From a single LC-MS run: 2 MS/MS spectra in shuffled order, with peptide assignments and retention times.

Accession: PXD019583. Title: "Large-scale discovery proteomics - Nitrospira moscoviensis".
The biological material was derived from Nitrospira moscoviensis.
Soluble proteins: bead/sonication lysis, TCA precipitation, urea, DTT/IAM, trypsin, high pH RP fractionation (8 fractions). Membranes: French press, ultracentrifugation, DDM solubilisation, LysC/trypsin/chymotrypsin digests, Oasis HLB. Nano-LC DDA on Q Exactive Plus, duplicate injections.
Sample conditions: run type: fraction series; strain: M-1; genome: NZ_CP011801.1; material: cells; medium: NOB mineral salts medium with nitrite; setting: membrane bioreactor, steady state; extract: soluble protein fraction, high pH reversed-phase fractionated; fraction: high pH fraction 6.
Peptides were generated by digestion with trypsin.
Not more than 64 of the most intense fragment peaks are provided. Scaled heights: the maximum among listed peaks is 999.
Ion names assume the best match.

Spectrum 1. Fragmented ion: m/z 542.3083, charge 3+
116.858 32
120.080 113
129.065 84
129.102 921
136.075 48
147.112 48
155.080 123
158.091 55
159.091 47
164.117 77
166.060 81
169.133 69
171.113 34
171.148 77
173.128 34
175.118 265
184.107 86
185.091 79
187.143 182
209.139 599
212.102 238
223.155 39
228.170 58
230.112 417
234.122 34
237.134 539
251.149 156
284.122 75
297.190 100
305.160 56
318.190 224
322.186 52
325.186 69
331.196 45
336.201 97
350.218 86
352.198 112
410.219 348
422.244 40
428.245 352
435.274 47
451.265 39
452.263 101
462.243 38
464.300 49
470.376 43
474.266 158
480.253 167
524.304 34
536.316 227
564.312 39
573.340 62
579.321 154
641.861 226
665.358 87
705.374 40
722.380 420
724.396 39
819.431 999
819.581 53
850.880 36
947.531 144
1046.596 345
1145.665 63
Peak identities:
| m/z | ion |
|---|---|
| 175.118 | y1 +R |
| 322.186 | y2 +F |
| 435.274 | y3 +L |
| 536.316 | y4 +T |
| 665.358 | y5 +E |
| 722.380 | y6 +G |
| 819.431 | y7 +P |
| 410.219 | y7²⁺ |
| 947.531 | y8 +K |
| 474.266 | y8²⁺ |
| 1046.596 | y9 +V |
| 1145.665 | y10 +V |
| 573.340 | y10²⁺ |
| 641.861 | y11²⁺ +H |
| 129.065 | b2 +GA |
| 230.112 | b3 +T |
| 480.253 | b5 +IH |
| 579.321 | b6 +V |
| 158.091 | y1-NH3 |
| 305.160 | y2-NH3 |
| 212.102 | b3-H2O |
| 325.186 | b4-H2O |
| 462.243 | b5-H2O |
| 452.263 | a5 |
| 155.080 | internal PG |
| 209.139 | internal HV-CO |
| 223.155 | internal IH-CO |
| 228.170 | internal VK |
| 237.134 | internal HV |
| 251.149 | internal IH |
| 284.122 | internal PGE |
| 336.201 | internal HVV |
| 350.218 | internal IHV |
| 352.198 | internal TIH |
| 451.265 | internal TIHV |
| 120.080 | F immonium |
Putative peptide: GATIHVVKPGETLFR, 99%
Recorded at 44.8 min

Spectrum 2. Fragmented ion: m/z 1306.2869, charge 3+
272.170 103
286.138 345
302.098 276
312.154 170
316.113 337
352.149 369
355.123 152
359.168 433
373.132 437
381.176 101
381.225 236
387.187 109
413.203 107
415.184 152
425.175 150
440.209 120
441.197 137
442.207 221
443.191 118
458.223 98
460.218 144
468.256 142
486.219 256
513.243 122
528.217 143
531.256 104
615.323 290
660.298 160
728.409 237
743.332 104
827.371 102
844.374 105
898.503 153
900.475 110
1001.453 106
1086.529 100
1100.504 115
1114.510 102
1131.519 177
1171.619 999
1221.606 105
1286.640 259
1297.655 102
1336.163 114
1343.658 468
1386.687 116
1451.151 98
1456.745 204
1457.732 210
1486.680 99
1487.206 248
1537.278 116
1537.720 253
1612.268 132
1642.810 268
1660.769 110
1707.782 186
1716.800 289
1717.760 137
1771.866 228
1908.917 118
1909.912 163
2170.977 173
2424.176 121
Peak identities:
| m/z | ion |
|---|---|
| 381.225 | y3 +HPK |
| 468.256 | y4 +S |
| 615.323 | y5 +F |
| 728.409 | y6 +L |
| 898.503 | y8 +GI |
| 1171.619 | y10 +SW |
| 1286.640 | y11 +N[+0.9840] |
| 1343.658 | y12 +G |
| 1456.745 | y13 +L |
| 1642.810 | y14 +W |
| 1771.866 | y15 +E |
| 1908.917 | y16 +H |
| 1336.163 | y23²⁺ |
| 1386.687 | y24²⁺ +T |
| 1486.680 | y26²⁺ +AE |
| 286.138 | b3 +LGD |
| 415.184 | b4 +E |
| 486.219 | b5 +A |
| 844.374 | b8 +PNF |
| 2424.176 | y21-NH3 |
| 1707.782 | y30-NH3²⁺ |
| 827.371 | b8-NH3 |
| 1716.800 | b31-NH3²⁺ |
| 387.187 | a4 |
| 458.223 | a5 |
| 302.098 | internal GDE |
| 316.113 | internal DEA |
| 359.168 | internal PNF |
| 373.132 | internal GDEA |
| 460.218 | internal PNFT |
| 528.217 | internal NFHE |
| 531.256 | internal PNFTA |
| 660.298 | internal PNFTAE |
| 1909.912 | y16 iso1 |
Putative peptide: LGDEAPNFTAETTEGTINFHEWLGN[+0.9840]SWGILFSHPK, 98%
Recorded at 102.7 min